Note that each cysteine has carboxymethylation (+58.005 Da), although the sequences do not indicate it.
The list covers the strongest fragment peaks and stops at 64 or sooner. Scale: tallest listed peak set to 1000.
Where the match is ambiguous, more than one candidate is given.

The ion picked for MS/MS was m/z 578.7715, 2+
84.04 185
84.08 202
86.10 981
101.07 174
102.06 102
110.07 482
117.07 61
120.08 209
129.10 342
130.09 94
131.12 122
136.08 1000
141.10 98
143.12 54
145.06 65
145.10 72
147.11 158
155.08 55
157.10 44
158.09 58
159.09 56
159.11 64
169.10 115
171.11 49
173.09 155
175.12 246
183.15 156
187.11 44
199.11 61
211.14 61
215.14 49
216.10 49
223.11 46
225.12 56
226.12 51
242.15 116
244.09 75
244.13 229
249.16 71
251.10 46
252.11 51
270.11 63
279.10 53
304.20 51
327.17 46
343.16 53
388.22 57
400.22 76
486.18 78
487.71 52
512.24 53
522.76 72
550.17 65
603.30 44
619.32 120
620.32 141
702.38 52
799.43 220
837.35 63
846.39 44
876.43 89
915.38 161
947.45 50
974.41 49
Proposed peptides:
* LQCELYSSR: very likely
Mods: only the fixed ones; Theoretical neutral mass: 1155.5230 Da; Cleavages seen: 3 of 8; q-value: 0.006; Measured neutral mass: 1155.528 Da; Residues the ladder does not order: L1-Q2, C3-L5, Y6-S8
Fragment assignments:
84.04 185 = imm(E-H2O)
84.08 202 = none
86.10 981 = imm(L/I)
101.07 174 = imm(Q)
102.06 102 = imm(E)
110.07 482 = none
117.07 61 = none
120.08 209 = none
129.10 342 = none
130.09 94 = none
131.12 122 = none
136.08 1000 = imm(Y)
141.10 98 = none
143.12 54 = none
145.06 65 = none
145.10 72 = none
147.11 158 = none
155.08 55 = none
157.10 44 = none
158.09 58 = y1-NH3
159.09 56 = none
159.11 64 = none
169.10 115 = none
171.11 49 = none
173.09 155 = none
175.12 246 = y1
183.15 156 = none
187.11 44 = none
199.11 61 = none
211.14 61 = none
215.14 49 = none
216.10 49 = none
223.11 46 = none
225.12 56 = b2-NH3
226.12 51 = none
242.15 116 = b2
244.09 75 = none
244.13 229 = none
249.16 71 = none
251.10 46 = none
252.11 51 = none
270.11 63 = none
279.10 53 = none
304.20 51 = none
327.17 46 = none
343.16 53 = none
388.22 57 = none
400.22 76 = none
486.18 78 = none
487.71 52 = none
512.24 53 = y4
522.76 72 = none
550.17 65 = none
603.30 44 = none
619.32 120 = none
620.32 141 = none
702.38 52 = none
799.43 220 = none
837.35 63 = none
846.39 44 = none
876.43 89 = none
915.38 161 = y7
947.45 50 = none
974.41 49 = none

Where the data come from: Species listed for the study: Callithrix jacchus and Mus musculus. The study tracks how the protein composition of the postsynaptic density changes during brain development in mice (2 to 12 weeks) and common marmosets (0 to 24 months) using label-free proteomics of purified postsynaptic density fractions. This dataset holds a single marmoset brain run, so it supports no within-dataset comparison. Sample conditions: health: normal; time: adult; extract: postsynaptic density fraction. The proteins were cleaved with trypsin. The peptide ions were fragmented by HCD; the mass spectrometer was Q Exactive HF-X.